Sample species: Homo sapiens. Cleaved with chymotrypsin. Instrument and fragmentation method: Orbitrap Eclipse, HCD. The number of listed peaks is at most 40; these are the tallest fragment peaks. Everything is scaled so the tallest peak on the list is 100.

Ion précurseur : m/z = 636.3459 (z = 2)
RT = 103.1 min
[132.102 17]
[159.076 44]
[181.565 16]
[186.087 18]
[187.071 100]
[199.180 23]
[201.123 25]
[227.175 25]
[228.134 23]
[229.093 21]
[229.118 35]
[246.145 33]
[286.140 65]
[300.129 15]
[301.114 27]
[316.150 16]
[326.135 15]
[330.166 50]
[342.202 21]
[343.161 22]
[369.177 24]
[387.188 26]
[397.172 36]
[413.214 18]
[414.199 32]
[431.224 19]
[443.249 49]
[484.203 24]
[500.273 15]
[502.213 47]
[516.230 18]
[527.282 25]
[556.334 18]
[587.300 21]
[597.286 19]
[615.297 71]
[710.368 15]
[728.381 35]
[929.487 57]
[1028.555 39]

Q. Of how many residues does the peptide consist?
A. Residue count: 12.

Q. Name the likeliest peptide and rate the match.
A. DAVTDIIIANNL
Confidence: high
Alternatives: none close

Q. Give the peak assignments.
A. 132.102 -> y1; 159.076 -> a2; 186.087 -> int. AN; 187.071 -> b2; 199.180 -> int. II-CO; 201.123 -> int. VT; 227.175 -> int. II; 228.134 -> y2-H2O; 229.093 -> int. NN; 229.118 -> y2-NH3; 246.145 -> y2; 286.140 -> b3; 300.129 -> int. ANN; 316.150 -> int. VTD; 330.166 -> int. TDI; 342.202 -> int. DII; 343.161 -> y3-NH3; 369.177 -> b4-H2O; 387.188 -> b4; 413.214 -> y4-H2O; 414.199 -> y4-NH3; 431.224 -> y4; 443.249 -> int. TDII; 484.203 -> b5-H2O; 502.213 -> b5; 527.282 -> y5-NH3; 587.300 -> a6; 597.286 -> b6-H2O; 615.297 -> b6; 710.368 -> b7-H2O; 728.381 -> b7